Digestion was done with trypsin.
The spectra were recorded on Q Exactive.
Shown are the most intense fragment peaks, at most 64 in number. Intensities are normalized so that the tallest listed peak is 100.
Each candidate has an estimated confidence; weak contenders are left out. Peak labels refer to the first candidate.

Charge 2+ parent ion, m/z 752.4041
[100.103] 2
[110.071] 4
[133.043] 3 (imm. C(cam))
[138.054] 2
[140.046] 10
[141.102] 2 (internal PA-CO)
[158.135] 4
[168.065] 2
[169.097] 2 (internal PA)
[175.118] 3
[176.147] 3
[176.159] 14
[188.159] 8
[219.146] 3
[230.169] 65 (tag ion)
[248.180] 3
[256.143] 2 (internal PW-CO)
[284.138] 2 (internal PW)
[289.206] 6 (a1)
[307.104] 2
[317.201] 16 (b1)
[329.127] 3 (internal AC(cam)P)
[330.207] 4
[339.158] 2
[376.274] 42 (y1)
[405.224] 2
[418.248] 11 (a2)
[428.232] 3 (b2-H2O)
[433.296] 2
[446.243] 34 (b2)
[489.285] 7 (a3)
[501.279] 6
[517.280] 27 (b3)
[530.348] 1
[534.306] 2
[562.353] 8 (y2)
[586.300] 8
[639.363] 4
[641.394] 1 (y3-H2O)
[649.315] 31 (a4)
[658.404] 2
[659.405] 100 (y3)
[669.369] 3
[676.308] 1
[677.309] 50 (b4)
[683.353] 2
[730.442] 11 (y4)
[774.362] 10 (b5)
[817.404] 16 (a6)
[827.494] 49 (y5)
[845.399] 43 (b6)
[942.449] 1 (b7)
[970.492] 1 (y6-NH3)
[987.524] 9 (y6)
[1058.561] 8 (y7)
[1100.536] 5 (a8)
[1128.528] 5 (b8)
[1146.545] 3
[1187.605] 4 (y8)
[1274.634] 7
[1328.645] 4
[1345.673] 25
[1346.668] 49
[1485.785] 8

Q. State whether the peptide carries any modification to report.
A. Yes, this peptide has a TMT 6/10/11-plex tag on the N-terminus, carbamidomethylation on C4 and a TMT 6/10/11-plex tag on K9.

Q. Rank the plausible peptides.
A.
- (tmt)-SEAC(cam)PAPWK(tmt)	firm, 99%